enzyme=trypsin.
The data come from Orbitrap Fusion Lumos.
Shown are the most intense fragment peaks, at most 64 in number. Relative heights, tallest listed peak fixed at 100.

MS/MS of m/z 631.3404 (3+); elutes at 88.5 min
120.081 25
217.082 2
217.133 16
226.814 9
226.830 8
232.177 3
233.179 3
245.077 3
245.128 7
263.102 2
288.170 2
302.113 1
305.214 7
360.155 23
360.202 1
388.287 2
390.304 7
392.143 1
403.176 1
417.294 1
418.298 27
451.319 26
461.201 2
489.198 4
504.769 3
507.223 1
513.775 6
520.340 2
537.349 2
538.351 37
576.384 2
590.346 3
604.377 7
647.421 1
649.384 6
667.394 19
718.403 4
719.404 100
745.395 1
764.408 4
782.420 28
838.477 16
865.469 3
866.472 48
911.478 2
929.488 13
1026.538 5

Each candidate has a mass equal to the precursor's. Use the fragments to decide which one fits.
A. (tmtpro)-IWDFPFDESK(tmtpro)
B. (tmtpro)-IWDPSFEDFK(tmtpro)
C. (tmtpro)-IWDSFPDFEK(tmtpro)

A ((tmtpro)-IWDFPFDESK(tmtpro)).

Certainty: 0.99
What each peak is:
719.404 b3
866.472 b4
538.351 y2
782.420 y4
418.298 b1
451.319 y1
120.081 imm. F
360.155 int. DFP
667.394 y3
838.477 a4
217.133 int. FP-CO
929.488 y5
305.214 cleaved tag
390.304 a1
604.377 b2
245.128 int. FP
513.775 y6^2+
649.384 y3-H2O
1026.538 y6
764.408 y4-H2O
489.198 int. PFDE
245.077 int. DE
504.769 y6-H2O^2+
911.478 y5-H2O
263.102 int. DF
217.082 int. ES
576.384 a2
520.340 y2-H2O
507.223 int. DFPF
302.113 int. WD
392.143 int. FDE